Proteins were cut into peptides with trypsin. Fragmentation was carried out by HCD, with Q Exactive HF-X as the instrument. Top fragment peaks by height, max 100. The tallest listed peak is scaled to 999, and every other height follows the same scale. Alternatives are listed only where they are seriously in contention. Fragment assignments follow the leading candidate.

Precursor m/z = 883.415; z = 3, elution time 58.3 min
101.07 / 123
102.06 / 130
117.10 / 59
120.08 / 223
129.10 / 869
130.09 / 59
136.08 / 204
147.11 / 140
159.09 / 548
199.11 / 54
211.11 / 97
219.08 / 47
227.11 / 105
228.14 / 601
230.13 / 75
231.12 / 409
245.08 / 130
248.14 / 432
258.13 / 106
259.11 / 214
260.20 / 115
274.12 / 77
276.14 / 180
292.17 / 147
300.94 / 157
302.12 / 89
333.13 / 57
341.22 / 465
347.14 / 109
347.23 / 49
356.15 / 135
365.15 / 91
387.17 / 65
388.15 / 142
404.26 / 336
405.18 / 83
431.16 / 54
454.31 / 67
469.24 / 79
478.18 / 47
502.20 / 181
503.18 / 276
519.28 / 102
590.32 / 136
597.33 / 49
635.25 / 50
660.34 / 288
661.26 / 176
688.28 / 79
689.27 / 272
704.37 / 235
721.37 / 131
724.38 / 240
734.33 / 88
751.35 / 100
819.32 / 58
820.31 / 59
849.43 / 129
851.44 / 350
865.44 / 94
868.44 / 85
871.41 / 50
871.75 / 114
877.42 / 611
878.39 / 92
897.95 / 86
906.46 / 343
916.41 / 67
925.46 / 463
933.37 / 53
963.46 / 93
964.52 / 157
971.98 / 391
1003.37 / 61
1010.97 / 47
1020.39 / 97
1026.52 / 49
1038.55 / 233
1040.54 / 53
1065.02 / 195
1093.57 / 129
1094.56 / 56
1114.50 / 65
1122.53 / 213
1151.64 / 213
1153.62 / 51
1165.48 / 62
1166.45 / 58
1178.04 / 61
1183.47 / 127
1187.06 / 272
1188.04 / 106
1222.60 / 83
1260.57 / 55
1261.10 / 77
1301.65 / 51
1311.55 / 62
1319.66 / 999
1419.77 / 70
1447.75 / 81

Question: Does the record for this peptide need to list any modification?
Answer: No modifications to list.

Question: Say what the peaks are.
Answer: 147.11 y1+ +K | 260.20 y2+ +L | 347.23 y3+ +S | 404.26 y4+ +G | 519.28 y5+ +D | 590.32 y6+ +A | 704.37 y7+ +N | 851.44 y8+ +F | 964.52 y9+ +L | 1093.57 y10+ +E | 1222.60 y11+ +E | 1319.66 y12+ +P | 660.34 y12++ | 1447.75 y13+ +K | 724.38 y13++ | 849.43 y15++ +SY | 906.46 y16++ +N | 971.98 y17++ +M | 1065.02 y18++ +W | 1122.53 y19++ +D | 1187.06 y20++ +E | 276.14 b2+ +QF | 405.18 b3+ +E | 129.10 y1-H2O+ | 130.09 y1-NH3+ | 1301.65 y12-H2O+ | 897.95 y16-NH3++ | 963.46 y17-NH3++ | 1178.04 y20-H2O++ | 258.13 b2-H2O+ | 259.11 b2-NH3+ | 387.17 b3-H2O+ | 388.15 b3-NH3+ | 502.20 b4-H2O+ | 503.18 b4-NH3+ | 688.28 b5-H2O+ | 689.27 b5-NH3+ | 819.32 b6-H2O+ | 820.31 b6-NH3+ | 933.37 b7-H2O+ | 1020.39 b8-H2O+ | 1183.47 b9-H2O+ | 101.07 a1+ | 248.14 a2+ | 877.42 prec-H2O+++ | 199.11 internal-PE-CO | 227.11 internal-PE | 245.08 internal-ED | 274.12 internal-DW-CO | 292.17 internal-YK | 302.12 internal-DW | 333.13 internal-MNS | 347.14 internal-NSY-H2O | 356.15 internal-PEE | 365.15 internal-NSY | 431.16 internal-EDW | 102.06 imm. E | 120.08 imm. F | 136.08 imm. Y | 159.09 imm. W

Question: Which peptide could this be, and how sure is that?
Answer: QFEDWMNSYKPEELFNADGSLK, 99%

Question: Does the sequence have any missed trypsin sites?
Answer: No, none.